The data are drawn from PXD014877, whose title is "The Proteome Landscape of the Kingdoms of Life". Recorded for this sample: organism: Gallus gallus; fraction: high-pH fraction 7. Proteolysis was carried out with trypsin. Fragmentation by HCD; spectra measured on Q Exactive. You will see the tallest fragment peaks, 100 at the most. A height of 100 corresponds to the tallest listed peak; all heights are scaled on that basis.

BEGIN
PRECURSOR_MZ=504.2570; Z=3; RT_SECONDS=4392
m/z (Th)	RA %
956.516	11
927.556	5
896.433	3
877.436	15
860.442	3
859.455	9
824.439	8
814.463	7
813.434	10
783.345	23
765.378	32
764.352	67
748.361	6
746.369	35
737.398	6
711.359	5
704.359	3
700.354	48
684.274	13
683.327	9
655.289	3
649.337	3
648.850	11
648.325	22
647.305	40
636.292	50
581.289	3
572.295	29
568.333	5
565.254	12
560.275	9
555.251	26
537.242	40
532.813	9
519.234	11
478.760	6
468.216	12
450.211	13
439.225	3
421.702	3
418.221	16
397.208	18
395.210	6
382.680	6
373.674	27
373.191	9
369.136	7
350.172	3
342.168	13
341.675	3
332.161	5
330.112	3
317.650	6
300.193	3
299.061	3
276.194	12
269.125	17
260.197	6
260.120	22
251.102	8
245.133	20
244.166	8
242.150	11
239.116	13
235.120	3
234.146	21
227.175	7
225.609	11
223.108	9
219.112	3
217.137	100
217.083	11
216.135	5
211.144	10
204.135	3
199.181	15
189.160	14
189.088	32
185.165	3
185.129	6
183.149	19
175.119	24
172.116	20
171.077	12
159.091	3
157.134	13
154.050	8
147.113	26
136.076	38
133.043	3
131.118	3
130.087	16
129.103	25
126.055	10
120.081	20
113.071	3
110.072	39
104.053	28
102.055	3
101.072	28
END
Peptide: HTQTSPLVSYYSK, probability 99%
Mods: none
Chemical formula: C68H103N17O22
Calculated mass: 1509.7464 Da
Mass error: +1.9 ppm
Intensity explained: 35%
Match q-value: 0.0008
Protein match: Adenylate kinase 2, mitochondrial (AK2, A0A8V0Z310)
Location: 198-210
Organism: Gallus gallus
Measured neutral mass: 1509.749 Da
Termini: one end was not made by the enzyme
Stretches of unproven order: H1-T2, Q3-T4
Annotation:
147.113 → y1
234.146 → y2
397.208 → y3
560.275 → y4
647.305 → y5
746.369 → y6
859.455 → y7
956.516 → y8
478.760 → y8 2+
239.116 → b2
468.216 → b4
555.251 → b5
765.378 → b7
129.103 → y1-H2O
130.087 → y1-NH3
216.135 → y2-H2O
450.211 → b4-H2O
225.609 → b4-H2O 2+
537.242 → b5-H2O
269.125 → b5-H2O 2+
317.650 → b6-H2O 2+
748.361 → b7-NH3
737.398 → a7
300.193 → LVS internal
332.161 → VSY-H2O internal
350.172 → VSY internal
101.072 → Imm-Q
110.072 → Imm-H
136.076 → Imm-Y